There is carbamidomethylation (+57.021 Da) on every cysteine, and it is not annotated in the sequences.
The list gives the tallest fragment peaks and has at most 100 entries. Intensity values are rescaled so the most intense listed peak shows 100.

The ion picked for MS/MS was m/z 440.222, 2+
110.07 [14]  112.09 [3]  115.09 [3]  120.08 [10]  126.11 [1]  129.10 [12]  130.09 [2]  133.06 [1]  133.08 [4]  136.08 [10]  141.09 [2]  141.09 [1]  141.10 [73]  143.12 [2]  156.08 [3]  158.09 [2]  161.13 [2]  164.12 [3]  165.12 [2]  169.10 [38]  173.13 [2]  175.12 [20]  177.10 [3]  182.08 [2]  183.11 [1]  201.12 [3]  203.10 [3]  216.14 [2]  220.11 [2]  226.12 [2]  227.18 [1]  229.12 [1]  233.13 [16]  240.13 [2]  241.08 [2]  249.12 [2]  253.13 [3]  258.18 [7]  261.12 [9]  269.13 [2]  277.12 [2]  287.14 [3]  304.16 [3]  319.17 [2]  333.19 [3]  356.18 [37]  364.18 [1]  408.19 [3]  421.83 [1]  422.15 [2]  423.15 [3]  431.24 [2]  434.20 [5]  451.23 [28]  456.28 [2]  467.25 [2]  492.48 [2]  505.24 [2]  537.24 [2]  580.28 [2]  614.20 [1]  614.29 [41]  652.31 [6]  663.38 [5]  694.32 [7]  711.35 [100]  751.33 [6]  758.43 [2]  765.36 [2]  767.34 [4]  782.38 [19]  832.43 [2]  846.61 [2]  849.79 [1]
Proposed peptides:
* PAPYFER (high, 99%)
Modified residues: none; Elemental formula: C42H58N10O11; Calculated monoisotopic mass: 878.4287 Da; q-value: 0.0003; Measured neutral mass: 878.429 Da; Residues the ladder does not order: none
Assignments: 112.09 [immonium R-NH3], 120.08 [immonium F], 136.08 [immonium Y], 141.10 [a2], 158.09 [y1-NH3], 169.10 [b2], 175.12 [y1], 233.13 [PY-CO internal], 249.12 [FE-CO internal], 261.12 [PY internal], 277.12 [FE internal], 287.14 [y2-NH3], 304.16 [y2], 356.18 [y5²⁺], 408.19 [PYF internal], 434.20 [y3-NH3], 451.23 [y3], 537.24 [PYFE internal], 614.29 [y4], 694.32 [y5-NH3], 711.35 [y5], 765.36 [y6-NH3], 782.38 [y6]

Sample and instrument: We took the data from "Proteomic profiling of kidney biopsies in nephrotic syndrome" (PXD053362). The origin of the sample is Homo sapiens. Sample conditions: material: laser-microdissected kidney biopsy tissue (FFPE); clinical group: idiopathic nephrotic syndrome. The protease used was trypsin. MS/MS on Orbitrap Exploris 480, fragmentation by HCD.